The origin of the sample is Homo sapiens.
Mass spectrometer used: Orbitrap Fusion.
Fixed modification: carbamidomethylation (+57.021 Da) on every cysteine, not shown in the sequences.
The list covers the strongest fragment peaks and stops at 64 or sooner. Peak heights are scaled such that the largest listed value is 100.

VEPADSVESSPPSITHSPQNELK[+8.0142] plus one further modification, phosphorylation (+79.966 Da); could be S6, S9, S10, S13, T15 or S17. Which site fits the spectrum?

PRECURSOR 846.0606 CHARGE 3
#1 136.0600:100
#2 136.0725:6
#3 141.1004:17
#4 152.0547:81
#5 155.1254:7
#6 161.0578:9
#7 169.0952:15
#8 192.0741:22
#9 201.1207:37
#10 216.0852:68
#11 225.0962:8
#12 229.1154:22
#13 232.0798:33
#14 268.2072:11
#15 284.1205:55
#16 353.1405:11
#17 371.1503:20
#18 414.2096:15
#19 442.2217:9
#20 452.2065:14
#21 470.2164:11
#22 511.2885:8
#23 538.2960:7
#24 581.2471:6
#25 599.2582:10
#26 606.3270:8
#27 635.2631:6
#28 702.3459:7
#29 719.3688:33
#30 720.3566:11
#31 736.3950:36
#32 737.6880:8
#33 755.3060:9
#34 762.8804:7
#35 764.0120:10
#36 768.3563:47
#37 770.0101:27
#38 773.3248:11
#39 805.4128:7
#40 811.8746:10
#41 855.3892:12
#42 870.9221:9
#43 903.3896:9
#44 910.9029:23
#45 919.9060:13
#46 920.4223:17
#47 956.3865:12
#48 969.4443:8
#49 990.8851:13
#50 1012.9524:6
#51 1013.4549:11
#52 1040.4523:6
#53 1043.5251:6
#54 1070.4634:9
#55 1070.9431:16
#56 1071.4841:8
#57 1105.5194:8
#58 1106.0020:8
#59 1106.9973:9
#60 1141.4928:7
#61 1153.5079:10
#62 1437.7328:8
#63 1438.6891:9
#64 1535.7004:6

A modification at S17 accounts for y7++ at 452.2065, y7 at 903.3896 and y8 at 1040.4523, whereas one at T15 does not. Take y7++ at 452.2065, y7 at 903.3896 and y9 at 1141.4928: this evidence fits S17 and not S13. Take y7++ at 452.2065, y13++ at 768.3563 and y7 at 903.3896: this evidence fits S17 and not S10. The site turns out to be S17: VEPADSVESSPPSITHS[+79.9663]PQNELK[+8.0142].

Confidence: 99%
Peaks accounted for: 155.1254 = y1; 201.1207 = a2; 229.1154 = b2; 268.2072 = y2; 284.1205 = internal PAD; 371.1503 = internal PADS; 452.2065 = y7++; 470.2164 = internal PADSV; 511.2885 = y4; 581.2471 = b6-H2O; 599.2582 = b6; 719.3688 = y6-NH3; 736.3950 = y6; 762.8804 = y14-H3PO4++; 768.3563 = y13++; 770.0101 = y21+++; 805.4128 = y7-H3PO4; 811.8746 = y14++; 855.3892 = y15++; 870.9221 = y16-H3PO4++; 903.3896 = y7; 910.9029 = y16-H2O++; 919.9060 = y16++; 920.4223 = y16++ isotope; 969.4443 = y17++; 1012.9524 = y18++; 1013.4549 = y18++ isotope; 1040.4523 = y8; 1043.5251 = y9-H3PO4; 1070.4634 = b20++; 1105.5194 = y21-H3PO4++; 1106.0020 = y20++; 1141.4928 = y9; 1437.7328 = y13-H3PO4; 1438.6891 = y12; 1535.7004 = y13